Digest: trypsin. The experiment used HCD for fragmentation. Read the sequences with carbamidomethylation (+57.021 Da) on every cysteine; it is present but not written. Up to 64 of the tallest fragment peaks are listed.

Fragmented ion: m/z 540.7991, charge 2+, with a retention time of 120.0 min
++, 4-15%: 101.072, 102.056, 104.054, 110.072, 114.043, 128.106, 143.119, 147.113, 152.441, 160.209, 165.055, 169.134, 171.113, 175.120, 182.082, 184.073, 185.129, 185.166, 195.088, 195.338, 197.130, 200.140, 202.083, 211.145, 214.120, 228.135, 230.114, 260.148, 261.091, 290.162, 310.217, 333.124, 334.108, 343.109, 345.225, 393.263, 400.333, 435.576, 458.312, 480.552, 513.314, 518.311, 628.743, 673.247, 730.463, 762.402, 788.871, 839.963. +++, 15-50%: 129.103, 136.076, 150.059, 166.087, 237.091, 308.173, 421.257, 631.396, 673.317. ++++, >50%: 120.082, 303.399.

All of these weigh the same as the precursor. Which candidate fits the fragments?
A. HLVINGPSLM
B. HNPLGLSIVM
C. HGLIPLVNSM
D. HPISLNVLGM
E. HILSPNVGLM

HGLIPLVNSM, option C.

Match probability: 0.99
Peaks accounted for: Imm-M at 104.054; Imm-H at 110.072; y_1+ at 150.059; b_2+ at 195.088; y_2+ at 237.091; b_3-H2O+ at 290.162; b_3+ at 308.173; y_3-H2O+ at 333.124; y_3-NH3+ at 334.108; a_4+ at 393.263; b_4+ at 421.257; b_5+ at 518.311; b_6+ at 631.396; b_7+ at 730.463